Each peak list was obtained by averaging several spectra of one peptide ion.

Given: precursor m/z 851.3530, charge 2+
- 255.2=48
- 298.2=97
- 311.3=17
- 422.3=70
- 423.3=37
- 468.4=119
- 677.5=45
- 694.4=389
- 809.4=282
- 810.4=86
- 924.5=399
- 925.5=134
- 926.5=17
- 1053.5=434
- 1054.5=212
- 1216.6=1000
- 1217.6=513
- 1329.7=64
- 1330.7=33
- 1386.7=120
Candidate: EGEGIYEDDFSGNNR
How sure: very strong
Mods: none; Formula: C70H100N20O30; Monoisotopic mass: 1700.6914 Da; Explained intensity: 95%; Backbone bonds with an ion: 7 of 14
Peak assignments: y6 (694.4) | y7 (809.4) | y8 (924.5) | y9 (1053.5) | y10 (1216.6) | y11 (1329.7) | y12 (1386.7) | y6-NH3 (677.5) | b3-H2O (298.2) | b5-H2O (468.4) | y7 iso1 (810.4) | y8 iso1 (925.5) | y9 iso1 (1054.5) | y10 iso1 (1217.6) | y11 iso1 (1330.7)

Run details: Derived from Zea mays. MS2 fragmentation method: HCD. Fragment masses are of low resolution, good to about 0.5 m/z.